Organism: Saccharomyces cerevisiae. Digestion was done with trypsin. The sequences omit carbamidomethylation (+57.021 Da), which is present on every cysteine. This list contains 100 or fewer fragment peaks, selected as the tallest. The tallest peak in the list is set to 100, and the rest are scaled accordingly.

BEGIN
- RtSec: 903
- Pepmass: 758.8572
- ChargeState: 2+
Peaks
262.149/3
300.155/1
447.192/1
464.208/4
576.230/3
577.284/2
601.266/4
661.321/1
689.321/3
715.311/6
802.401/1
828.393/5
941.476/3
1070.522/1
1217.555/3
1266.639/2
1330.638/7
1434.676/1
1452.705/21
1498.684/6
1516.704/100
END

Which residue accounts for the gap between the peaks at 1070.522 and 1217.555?
Spacing 147.033 -> methionine (M) with oxidation, residue mass 147.035.

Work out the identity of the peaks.
262.149 is y2 +SR; 464.208 is y4 +SD; 601.266 is y5 +H; 715.311 is y6 +N; 828.393 is y7 +L; 941.476 is y8 +L; 1070.522 is y9 +E; 1217.555 is y10 +M[Oxidation]; 1330.638 is y11 +I; 300.155 is b3 +ADI; 447.192 is b4 +M[Oxidation]; 576.230 is b5 +E; 689.321 is b6 +L; 802.401 is b7 +L; 1266.639 is y11-CH4SO; 661.321 is a6; 1516.704 is parent

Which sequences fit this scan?
1. ADIM[Oxidation]ELLNHSDSR (secure, 99%)

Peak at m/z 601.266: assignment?
The ion observed at m/z 601.266 is y5. It represents the last 5 residues (HSDSR), charge 1+.

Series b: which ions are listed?
b3, b4, b5, b6 and b7.

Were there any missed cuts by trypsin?
Zero missed sites.

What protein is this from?
V-type proton ATPase subunit H (VMA13, P41807), residues 448 to 460.